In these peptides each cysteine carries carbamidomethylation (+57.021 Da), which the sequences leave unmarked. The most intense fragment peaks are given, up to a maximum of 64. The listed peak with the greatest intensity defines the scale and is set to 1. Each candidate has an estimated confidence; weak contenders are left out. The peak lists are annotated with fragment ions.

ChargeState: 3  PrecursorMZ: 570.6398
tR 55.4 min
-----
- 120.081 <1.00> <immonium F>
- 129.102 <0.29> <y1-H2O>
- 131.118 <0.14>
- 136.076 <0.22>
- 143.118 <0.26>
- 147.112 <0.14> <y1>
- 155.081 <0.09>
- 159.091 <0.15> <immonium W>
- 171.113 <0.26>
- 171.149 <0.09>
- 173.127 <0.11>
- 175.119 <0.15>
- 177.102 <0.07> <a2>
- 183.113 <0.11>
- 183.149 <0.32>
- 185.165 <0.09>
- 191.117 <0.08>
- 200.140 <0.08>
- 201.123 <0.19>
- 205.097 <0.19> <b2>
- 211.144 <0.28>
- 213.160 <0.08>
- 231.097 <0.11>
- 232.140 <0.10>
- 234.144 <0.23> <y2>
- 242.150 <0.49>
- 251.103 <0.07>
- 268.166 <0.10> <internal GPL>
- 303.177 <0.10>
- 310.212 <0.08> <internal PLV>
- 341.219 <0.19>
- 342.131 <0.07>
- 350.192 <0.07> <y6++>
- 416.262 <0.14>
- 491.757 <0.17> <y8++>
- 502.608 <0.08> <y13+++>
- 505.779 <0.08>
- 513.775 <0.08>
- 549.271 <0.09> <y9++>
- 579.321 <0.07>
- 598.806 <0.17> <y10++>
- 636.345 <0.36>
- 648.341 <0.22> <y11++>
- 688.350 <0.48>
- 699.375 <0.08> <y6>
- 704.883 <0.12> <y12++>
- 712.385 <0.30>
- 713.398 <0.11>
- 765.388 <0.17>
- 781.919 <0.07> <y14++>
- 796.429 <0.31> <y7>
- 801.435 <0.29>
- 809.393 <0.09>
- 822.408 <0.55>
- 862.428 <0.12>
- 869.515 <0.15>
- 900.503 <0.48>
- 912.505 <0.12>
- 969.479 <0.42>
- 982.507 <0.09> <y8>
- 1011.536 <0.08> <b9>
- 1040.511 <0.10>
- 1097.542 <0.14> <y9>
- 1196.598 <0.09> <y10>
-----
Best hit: FGPLVVDWPHKAESK (99%)
Modifications: none
Elemental formula: C81H120N20O21
Bonds covered: 11 of 14
Neutral mass: 1708.898 Da

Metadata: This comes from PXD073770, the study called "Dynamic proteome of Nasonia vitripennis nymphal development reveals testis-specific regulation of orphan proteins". Organism: Nasonia vitripennis. Digestion of the proteins employed trypsin. The data come from Q Exactive HF.